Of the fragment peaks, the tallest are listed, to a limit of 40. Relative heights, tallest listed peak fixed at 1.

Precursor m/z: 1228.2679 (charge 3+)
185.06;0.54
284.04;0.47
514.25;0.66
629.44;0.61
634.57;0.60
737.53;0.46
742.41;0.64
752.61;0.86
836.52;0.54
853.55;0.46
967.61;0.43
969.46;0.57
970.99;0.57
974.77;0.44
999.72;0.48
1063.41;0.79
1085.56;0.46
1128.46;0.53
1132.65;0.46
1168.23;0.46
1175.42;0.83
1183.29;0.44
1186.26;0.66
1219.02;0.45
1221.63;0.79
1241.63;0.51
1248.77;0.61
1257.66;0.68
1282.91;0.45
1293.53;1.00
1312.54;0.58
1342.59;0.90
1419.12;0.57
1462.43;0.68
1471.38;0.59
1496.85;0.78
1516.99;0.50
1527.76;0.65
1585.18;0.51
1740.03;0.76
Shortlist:
1) LADDVDLEQVANETHGHVGADLAALC(cam)SEAALQAIR(+10) | 0.90
Modified residues: carbamidomethylation on C26 and a heavy SILAC label on R35
Formula: C148[13C]6H250N42[15N]4O56S
Calculated mass: 3681.7932 Da
Intensity explained: 53%
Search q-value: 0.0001
Protein: Transitional endoplasmic reticulum ATPase (VCP, P55072)
Residues: 390-424
Species: Homo sapiens
Residues the ladder does not order: L1-V5, E8-Q9, N12-T14, H15-V18, G19-D21, L22-A23, C26-E28, A29-R35
Explained peaks: 752.61 y(7), 1128.46 y(10), 1241.63 y(11), 1312.54 y(12), 1496.85 y(14), 1740.03 y(17), 1085.56 y(21)^2+, 1257.66 y(24)^2+, 1293.53 y(25)^2+, 1342.59 y(26)^2+, 1471.38 y(28)^2+, 1527.76 y(29)^2+, 1585.18 y(30)^2+, 514.25 b(5), 629.44 b(6), 742.41 b(7), 1186.26 b(23)^2+, 1221.63 b(24)^2+, 185.06 y(1) or b(2)

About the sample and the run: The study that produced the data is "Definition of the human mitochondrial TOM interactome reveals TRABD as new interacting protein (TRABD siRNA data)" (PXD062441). Source organism: Homo sapiens. Enzyme used for proteolysis: trypsin. Measured on Orbitrap Ascend (HCD). Expect fragment mass errors of up to 0.5 m/z.